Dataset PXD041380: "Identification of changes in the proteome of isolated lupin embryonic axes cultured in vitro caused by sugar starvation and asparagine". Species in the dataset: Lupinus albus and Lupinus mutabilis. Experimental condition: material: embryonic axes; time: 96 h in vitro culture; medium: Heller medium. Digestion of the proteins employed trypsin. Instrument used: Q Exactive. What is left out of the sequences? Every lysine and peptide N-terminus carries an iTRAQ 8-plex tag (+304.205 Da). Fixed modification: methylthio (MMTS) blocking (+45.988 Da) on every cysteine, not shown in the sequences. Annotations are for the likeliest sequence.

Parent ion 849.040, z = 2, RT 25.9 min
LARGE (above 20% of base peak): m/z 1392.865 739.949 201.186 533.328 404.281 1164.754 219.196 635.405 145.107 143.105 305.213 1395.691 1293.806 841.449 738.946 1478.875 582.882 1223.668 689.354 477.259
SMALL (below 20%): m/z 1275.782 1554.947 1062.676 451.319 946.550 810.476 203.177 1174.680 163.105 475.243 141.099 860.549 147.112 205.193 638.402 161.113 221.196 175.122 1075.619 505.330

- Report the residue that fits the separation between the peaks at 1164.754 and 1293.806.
  The difference is 129.052, which corresponds to glutamate (E), residue mass 129.043.

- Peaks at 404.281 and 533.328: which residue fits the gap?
  That is a gap of 129.047, so it matches glutamate (E) (residue mass 129.043).

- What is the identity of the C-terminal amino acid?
  Lysine, K.

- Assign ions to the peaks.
  y1 +K	451.32
y3 +PS	635.41
y5 +PK	1164.75
y5^2	582.88
y6 +E	1293.81
b1 +V	404.28
b2 +E	533.33
b4 +PK	1062.68
y6-18	1275.78
y6-18^2	638.40
a2	505.33
intact tag	305.21

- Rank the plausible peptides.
  VEPKPSK (fairly confident)

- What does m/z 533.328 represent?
  Peak m/z 533.328 -> b2: the first 2 residues (VE), charge 1+.